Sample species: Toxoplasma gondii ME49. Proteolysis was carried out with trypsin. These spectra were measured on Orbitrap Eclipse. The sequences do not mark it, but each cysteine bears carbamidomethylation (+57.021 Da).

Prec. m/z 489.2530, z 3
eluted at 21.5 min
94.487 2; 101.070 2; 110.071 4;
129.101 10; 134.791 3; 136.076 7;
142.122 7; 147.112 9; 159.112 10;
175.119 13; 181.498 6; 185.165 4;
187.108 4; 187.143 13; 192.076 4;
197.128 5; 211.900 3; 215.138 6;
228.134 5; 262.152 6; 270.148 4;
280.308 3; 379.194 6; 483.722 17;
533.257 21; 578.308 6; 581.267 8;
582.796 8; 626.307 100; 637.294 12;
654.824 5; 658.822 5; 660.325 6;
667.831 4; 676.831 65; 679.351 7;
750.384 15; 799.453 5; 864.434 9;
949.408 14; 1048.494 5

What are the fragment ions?
y1	175.119
y4	581.267
y8²⁺	483.722
y9²⁺	533.257
y10²⁺	582.796
y11²⁺	626.307
y12²⁺	676.831
b2	215.138
y8-NH3	949.408
y12-H2O²⁺	667.831
b2-H2O	197.128
a2	187.143
int. SV-CO	159.112
int. SV	187.108
Y immonium	136.076

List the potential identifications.
ITSVVGGRDEYNR, 99%

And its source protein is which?
Brf1p family coiled coil protein (TGME49_232440, A0A125YMJ4), residues 56 to 68.